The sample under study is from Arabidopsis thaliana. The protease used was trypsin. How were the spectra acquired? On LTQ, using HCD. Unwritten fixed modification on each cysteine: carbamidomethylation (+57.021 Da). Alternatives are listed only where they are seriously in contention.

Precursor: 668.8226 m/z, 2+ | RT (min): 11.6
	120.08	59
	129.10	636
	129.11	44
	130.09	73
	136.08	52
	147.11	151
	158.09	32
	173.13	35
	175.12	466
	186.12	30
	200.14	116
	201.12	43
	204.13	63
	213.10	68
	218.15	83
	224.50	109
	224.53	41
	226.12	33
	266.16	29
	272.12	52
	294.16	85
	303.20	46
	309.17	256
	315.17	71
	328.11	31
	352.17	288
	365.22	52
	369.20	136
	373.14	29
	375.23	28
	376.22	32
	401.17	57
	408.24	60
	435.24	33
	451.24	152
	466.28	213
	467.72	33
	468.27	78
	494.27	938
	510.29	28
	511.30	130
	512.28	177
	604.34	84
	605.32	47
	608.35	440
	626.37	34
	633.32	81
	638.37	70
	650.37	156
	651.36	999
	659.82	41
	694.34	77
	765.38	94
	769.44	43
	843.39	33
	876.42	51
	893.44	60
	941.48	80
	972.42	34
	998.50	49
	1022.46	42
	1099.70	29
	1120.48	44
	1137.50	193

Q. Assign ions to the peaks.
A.
* 120.08 = immonium F
* 129.10 = y(1)-18
* 130.09 = y(1)-17
* 147.11 = y(1)
* 200.14 = b(2)
* 201.12 = y(2)-17
* 218.15 = y(2)
* 315.17 = b(3)
* 365.22 = y(3)
* 659.82 = prec-18^2
* 694.34 = y(6)
* 765.38 = y(7)
* 843.39 = b(8)
* 876.42 = y(8)-17
* 893.44 = y(8)
* 972.42 = b(9)
* 1022.46 = y(9)
* 1120.48 = y(10)-17
* 1137.50 = y(10)

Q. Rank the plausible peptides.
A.
  AKDEQAAEEFAK (firm, 99%)